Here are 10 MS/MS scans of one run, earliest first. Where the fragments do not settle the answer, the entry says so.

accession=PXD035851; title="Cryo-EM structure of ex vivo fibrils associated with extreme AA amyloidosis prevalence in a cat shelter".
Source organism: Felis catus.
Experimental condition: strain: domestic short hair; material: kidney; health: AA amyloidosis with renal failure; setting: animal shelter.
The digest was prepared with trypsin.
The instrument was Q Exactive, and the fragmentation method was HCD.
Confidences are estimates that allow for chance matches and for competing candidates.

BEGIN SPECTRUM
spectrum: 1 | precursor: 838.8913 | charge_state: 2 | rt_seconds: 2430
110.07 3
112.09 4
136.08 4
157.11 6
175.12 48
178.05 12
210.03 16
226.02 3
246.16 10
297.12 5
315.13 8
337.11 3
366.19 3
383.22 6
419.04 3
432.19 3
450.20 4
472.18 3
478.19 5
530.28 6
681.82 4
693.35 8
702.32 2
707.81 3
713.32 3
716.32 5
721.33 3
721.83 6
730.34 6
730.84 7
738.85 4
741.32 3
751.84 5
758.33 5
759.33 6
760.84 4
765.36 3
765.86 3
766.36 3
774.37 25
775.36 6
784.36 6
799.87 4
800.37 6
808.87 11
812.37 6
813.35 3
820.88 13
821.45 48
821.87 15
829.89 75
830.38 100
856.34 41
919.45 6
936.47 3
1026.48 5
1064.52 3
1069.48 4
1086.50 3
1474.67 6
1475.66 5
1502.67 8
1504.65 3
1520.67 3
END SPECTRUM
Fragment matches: nothing assigned
Peptide: unidentified

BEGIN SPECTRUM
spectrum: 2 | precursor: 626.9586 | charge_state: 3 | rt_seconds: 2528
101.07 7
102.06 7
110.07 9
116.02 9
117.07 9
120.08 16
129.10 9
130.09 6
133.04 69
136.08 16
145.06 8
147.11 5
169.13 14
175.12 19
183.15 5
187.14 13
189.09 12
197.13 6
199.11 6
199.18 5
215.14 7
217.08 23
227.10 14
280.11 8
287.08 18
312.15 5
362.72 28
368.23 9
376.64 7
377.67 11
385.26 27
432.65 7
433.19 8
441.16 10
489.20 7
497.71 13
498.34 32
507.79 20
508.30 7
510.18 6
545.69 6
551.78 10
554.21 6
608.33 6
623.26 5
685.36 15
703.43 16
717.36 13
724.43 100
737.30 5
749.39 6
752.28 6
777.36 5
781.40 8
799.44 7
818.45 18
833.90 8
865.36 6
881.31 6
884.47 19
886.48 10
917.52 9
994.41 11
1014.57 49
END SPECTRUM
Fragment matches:
175.12	y1 +R
385.26	y3 +PL
498.34	y4 +L
724.43	y6 +PE
362.72	y6++
884.47	y7 +C[Carbamidomethyl]
623.26	b5
737.30	b6 +N
865.36	b7 +Q
433.19	b7++
994.41	b8 +E
497.71	b8++
368.23	y3-NH3
489.20	b8-NH3++
183.15	a2
510.18	int PC[Carbamidomethyl]HD
752.28	int PC[Carbamidomethyl]HDNQ
101.07	immonium Q
102.06	immonium E
110.07	immonium H
133.04	immonium C(cam)
Peptide: LPC[Carbamidomethyl]HDNQEC[Carbamidomethyl]PELPLR as its M+1 isotope (confidence 99%)

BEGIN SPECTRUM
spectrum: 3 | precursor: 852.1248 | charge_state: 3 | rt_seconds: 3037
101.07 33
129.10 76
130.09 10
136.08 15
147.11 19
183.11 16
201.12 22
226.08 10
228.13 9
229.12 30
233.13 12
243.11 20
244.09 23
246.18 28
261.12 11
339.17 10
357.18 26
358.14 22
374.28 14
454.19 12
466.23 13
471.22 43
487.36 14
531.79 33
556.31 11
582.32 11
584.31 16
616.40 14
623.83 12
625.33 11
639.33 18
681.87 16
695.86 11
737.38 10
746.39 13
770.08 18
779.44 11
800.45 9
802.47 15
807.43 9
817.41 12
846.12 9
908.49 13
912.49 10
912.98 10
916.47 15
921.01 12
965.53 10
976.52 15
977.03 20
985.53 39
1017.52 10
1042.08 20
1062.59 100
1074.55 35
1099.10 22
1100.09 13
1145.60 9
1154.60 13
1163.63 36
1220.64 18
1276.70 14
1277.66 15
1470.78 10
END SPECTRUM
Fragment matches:
147.11	y1 +K
246.18	y2 +V
374.28	y3 +K
487.36	y4 +L
616.40	y5 +E
802.47	y7 +AD
965.53	y8 +Y
1062.59	y9 +P
531.79	y9++
1163.63	y10 +T
582.32	y10++
1276.70	y11 +L
1470.78	y13 +GH
921.01	y16++ +ELK
985.53	y17++ +E
1042.08	y18++ +I
1099.10	y19++ +N
1220.64	y21++ +DQ
229.12	b2 +ID
357.18	b3 +Q
471.22	b4 +N
584.31	b5 +I
1277.66	b11
639.33	b11++
695.86	b12++ +L
746.39	b13++ +T
1154.60	b20++
129.10	y1-H2O
130.09	y1-NH3
912.49	y16-NH3++
976.52	y17-H2O++
977.03	y17-NH3++
339.17	b3-H2O
454.19	b4-NH3
737.38	b13-H2O++
201.12	a2
556.31	a5
846.12	precursor-NH3+++
228.13	int NI
233.13	int PY-CO
243.11	int QN
244.09	int DQ
261.12	int PY
358.14	int DQN
101.07	immonium Q
136.08	immonium Y
Peptide: IDQNIEELKGHLTPYADELKVK as its M+1 isotope (confidence 99%)

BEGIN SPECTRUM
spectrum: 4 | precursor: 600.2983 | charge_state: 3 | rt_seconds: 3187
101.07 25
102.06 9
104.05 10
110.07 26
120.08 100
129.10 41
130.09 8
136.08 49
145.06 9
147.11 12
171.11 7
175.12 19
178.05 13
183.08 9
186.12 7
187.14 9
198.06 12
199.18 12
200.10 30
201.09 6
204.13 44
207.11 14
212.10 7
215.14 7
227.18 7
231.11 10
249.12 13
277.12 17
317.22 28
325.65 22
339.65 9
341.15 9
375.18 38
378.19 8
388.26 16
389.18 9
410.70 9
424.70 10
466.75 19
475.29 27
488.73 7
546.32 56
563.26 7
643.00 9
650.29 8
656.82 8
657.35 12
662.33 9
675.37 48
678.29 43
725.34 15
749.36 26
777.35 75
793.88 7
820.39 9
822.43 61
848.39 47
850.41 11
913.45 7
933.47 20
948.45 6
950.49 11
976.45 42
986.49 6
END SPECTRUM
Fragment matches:
147.11	y1 +K
204.13	y2 +G
317.22	y3 +L
388.26	y4 +A
475.29	y5 +S
546.32	y6 +A
675.37	y7 +E
822.43	y8 +F
950.49	y9 +Q
678.29	b6
339.65	b6++
777.35	b7 +V
389.18	b7++
848.39	b8 +A
424.70	b8++
976.45	b9 +Q
488.73	b9++
129.10	y1-H2O
130.09	y1-NH3
186.12	y2-H2O
657.35	y7-H2O
933.47	y9-NH3
466.75	y9-H2O++
145.06	a2
650.29	a6
749.36	a7
820.39	a8
948.45	a9
171.11	int VA
183.08	int EA-H2O
200.10	int AQ
201.09	int EA
249.12	int FE-CO
277.12	int FE
101.07	immonium Q
102.06	immonium E
120.08	immonium F
136.08	immonium Y
Peptide: DGGREYVAQFEASALGK as its M+1 isotope (confidence 99%)

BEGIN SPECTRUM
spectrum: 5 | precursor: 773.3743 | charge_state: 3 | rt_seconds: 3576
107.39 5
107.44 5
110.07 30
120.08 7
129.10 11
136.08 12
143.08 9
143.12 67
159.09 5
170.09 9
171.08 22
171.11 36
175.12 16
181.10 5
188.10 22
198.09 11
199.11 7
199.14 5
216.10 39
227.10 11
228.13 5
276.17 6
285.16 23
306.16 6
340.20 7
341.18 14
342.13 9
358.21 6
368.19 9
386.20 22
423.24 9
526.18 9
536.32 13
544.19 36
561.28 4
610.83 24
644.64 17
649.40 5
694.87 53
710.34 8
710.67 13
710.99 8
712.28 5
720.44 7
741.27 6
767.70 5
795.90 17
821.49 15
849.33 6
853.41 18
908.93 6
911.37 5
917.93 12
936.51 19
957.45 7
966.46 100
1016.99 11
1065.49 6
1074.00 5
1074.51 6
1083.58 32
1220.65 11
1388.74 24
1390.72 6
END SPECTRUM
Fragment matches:
175.12	y1 +R
276.17	y2 +T
423.24	y3 +F
536.32	y4 +L
649.40	y5 +I
720.44	y6 +A
821.49	y7 +T
936.51	y8 +D
1083.58	y9 +F
1220.65	y10 +H
610.83	y10++
1388.74	y12 +PA
694.87	y12++
795.90	y14++ +SD
853.41	y15++ +D
917.93	y16++ +E
966.46	y17++ +P
1016.99	y18++ +T
171.11	b2 +GL
285.16	b3 +N
386.20	b4 +T
908.93	y16-H2O++
957.45	y17-H2O++
1065.49	y19-NH3++
368.19	b4-H2O
143.12	a2
358.21	a4
181.10	int TP-H2O
188.10	int NT-CO
198.09	int NT-H2O
199.11	int TP
216.10	int NT
227.10	int PE
228.13	int LN
306.16	int PAH
342.13	int PED
544.19	int PEDSD
110.07	immonium H
120.08	immonium F
Peptide: GLNTPEDSDPAHFDTAILFTR as its M+1 isotope (confidence 99%)

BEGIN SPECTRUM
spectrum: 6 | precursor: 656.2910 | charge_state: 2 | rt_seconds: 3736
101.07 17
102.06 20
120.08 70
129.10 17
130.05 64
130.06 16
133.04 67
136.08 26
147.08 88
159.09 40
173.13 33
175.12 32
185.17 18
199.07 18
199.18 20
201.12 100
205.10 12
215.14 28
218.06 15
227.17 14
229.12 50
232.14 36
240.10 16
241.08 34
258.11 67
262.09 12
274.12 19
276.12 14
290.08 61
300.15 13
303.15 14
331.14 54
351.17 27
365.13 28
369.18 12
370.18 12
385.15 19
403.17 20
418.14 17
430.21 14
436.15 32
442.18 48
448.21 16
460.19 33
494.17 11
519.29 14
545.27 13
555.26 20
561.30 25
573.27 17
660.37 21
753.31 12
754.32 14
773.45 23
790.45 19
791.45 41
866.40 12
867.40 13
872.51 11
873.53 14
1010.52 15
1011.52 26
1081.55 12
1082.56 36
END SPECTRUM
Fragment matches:
147.08	y1 +Q
276.12	y2 +E
436.15	y3 +C[Carbamidomethyl]
403.17	b3 +EIC[Carbamidomethyl]
460.19	b4 +G
573.27	b5 +L
130.05	y1-NH3
258.11	y2-H2O
418.14	y3-H2O
385.15	b3-H2O
442.18	b4-H2O
555.26	b5-H2O
102.06	a1
215.14	a2
545.27	a5
331.14	int IC[Carbamidomethyl]G
365.13	int GFC[Carbamidomethyl]
430.21	int C[Carbamidomethyl]GLV
494.17	int GFC[Carbamidomethyl]E
101.07	immonium Q
120.08	immonium F
133.04	immonium C(cam)
Peptide: EIC[Carbamidomethyl]GLVGFC[Carbamidomethyl]EQ (confidence 99%)

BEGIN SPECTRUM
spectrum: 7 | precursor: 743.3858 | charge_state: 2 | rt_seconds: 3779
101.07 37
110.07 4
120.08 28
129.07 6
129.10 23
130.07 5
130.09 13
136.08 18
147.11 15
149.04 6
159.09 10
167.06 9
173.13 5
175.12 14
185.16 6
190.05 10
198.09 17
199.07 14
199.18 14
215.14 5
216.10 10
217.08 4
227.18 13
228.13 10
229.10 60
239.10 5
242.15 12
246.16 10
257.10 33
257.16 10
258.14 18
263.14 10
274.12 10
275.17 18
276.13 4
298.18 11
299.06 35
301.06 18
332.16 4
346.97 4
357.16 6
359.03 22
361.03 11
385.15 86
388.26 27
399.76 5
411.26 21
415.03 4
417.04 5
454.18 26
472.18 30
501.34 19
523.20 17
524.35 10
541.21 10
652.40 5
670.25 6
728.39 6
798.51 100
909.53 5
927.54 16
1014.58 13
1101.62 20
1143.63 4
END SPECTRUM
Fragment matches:
147.11	y1 +K
275.17	y2 +Q
388.26	y3 +I
501.34	y4 +L
798.51	y7 +PSL
399.76	y7++
927.54	y8 +E
1014.58	y9 +S
1101.62	y10 +S
257.10	b2 +C[Pyro-carbamidomethyl]I
385.15	b3 +Q
472.18	b4 +S
129.10	y1-H2O
130.09	y1-NH3
257.16	y2-H2O
258.14	y2-NH3
454.18	b4-H2O
541.21	b5-H2O
670.25	b6-H2O
229.10	a2
357.16	a3
198.09	int QS-H2O
199.07	int SE-H2O
199.18	int LL-CO
216.10	int QS
217.08	int SE
227.18	int LL
242.15	int IQ
298.18	int PSL
411.26	int PSLL
524.35	int PSLLI
652.40	int PSLLIQ
101.07	immonium Q
Peptide: C[Pyro-carbamidomethyl]IQSSEPSLLIQK (confidence 75%); or another sequence or form (confidence 25%)

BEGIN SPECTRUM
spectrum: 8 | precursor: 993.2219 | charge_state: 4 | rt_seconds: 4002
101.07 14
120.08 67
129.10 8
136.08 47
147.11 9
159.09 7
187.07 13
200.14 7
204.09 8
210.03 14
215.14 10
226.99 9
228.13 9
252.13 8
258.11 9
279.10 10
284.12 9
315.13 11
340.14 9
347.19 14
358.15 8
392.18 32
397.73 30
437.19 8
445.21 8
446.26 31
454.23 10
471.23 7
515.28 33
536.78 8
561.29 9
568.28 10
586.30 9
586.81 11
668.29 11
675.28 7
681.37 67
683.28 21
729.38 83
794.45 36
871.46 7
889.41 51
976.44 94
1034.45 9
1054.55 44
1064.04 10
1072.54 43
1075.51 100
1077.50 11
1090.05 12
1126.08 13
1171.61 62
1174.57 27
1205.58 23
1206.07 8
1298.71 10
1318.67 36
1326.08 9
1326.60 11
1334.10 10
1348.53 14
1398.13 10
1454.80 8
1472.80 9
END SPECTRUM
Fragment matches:
147.11	y1 +K
347.19	y3 +AE
446.26	y4 +V
561.29	y5 +D
729.38	y7 +PA
889.41	y8 +C[Carbamidomethyl]
445.21	y8++
976.44	y9 +S
1075.51	y10 +V
1174.57	y11 +V
358.15	b3 +HGY
568.28	b5 +PL
681.37	b6 +I
794.45	b7 +I
397.73	b7++
1072.54	b9 +YD
536.78	b9++
1171.61	b10 +V
586.30	b10++
1318.67	b11 +F
129.10	y1-H2O
340.14	b3-H2O
437.19	b4-H2O
1054.55	b9-H2O
187.07	int DA
200.14	int QV-CO
228.13	int QV
258.11	int EQ
279.10	int YD
284.12	int PDA
315.13	int QDA
392.18	int IYD
454.23	int PADVA
101.07	immonium Q
120.08	immonium F
136.08	immonium Y
Peptide: HGYPLIIYDVFPDAC[Carbamidomethyl]KEFQDAGEQVVSC[Carbamidomethyl]PADVAEK as its M+2 isotope (confidence 85%); or another sequence or form (confidence 15%)

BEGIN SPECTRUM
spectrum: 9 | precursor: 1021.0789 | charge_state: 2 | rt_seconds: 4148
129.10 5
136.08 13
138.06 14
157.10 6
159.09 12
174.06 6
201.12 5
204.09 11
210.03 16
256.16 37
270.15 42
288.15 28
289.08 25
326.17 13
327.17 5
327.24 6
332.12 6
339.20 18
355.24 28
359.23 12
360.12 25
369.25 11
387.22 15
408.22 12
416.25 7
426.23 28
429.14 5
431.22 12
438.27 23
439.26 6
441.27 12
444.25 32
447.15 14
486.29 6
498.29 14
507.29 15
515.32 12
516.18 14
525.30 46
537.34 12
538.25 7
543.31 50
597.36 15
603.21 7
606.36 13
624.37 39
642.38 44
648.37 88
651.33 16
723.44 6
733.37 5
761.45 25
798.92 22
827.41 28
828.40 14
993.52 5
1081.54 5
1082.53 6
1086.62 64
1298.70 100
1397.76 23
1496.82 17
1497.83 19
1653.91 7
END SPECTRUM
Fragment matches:
648.37	y6
761.45	y7 +L
1086.62	y10 +PEV
1298.70	y12 +PD
1397.76	y13 +V
1496.82	y14 +V
288.15	b3 +SSL
387.22	b4 +V
444.25	b5 +G
543.31	b6 +V
642.38	b7 +V
129.10	y1-H2O
201.12	y2-NH3
270.15	b3-H2O
426.23	b5-H2O
525.30	b6-H2O
624.37	b7-H2O
723.44	b8-H2O
359.23	a4
416.25	a5
515.32	a6
157.10	int VG
256.16	int VGV
326.17	int PEV
355.24	int VGVV
369.25	int LVGV
538.25	int PDPEV
651.33	int PDPEVL
1497.83	y14 iso1
Peptide: SSLVGVVVPDPEVLPSFVAK as its M+2 isotope (confidence 90%)

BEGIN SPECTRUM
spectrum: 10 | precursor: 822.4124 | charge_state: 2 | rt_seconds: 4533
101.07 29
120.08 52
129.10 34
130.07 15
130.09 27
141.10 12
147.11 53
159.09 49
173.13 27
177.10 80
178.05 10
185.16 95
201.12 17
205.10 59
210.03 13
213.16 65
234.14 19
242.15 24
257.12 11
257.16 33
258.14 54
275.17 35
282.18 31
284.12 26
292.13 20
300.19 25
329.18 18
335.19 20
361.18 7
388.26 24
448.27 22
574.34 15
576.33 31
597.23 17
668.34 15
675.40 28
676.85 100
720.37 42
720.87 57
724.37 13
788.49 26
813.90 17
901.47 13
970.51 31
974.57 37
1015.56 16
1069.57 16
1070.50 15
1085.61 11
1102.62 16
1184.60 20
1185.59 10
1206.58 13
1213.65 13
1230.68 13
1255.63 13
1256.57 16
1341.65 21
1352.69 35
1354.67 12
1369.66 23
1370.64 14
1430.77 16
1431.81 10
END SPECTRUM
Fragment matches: nothing assigned
Peptide: no reliable match